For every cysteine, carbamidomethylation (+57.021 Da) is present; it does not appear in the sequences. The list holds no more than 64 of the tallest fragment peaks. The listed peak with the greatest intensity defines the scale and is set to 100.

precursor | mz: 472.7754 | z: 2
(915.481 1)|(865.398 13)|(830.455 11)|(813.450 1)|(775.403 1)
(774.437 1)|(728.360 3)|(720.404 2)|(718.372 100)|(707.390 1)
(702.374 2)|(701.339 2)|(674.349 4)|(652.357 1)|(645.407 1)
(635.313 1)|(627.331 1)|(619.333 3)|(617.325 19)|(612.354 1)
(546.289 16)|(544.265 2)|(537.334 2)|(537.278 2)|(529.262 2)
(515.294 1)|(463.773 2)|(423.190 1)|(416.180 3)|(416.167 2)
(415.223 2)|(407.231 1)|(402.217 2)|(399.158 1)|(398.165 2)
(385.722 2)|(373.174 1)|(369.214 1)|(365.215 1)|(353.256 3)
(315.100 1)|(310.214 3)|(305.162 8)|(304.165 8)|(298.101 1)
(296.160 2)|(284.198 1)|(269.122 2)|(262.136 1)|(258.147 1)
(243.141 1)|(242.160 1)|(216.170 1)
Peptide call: LITALEER (99%)
Modified residues: none; Chemical formula: C41H73N11O14; Calculated mass: 943.5338 Da; Mass error: +2.5 ppm; Bonds covered: 4 of 7; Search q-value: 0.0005; Protein: LexA repressor (lexA, Q57CZ5); Residues: 44-51; Species: Brucella abortus; Measured neutral mass: 943.536 Da; Residues the ladder does not order: L5-E6, E7-R8
Marked peaks: y2 = 304.165; y4 = 546.289; y5 = 617.325; y6 = 718.372; y3-17 = 416.180; y4-17 = 529.262; y6-17 = 701.339; y7-18 = 813.450; y7-18^2 = 407.231; b3-18 = 310.214; precursor-18^2 = 463.773

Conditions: Sample organism: Brucella abortus. Peptides were generated by digestion with trypsin. Acquisition was done on timsTOF Pro.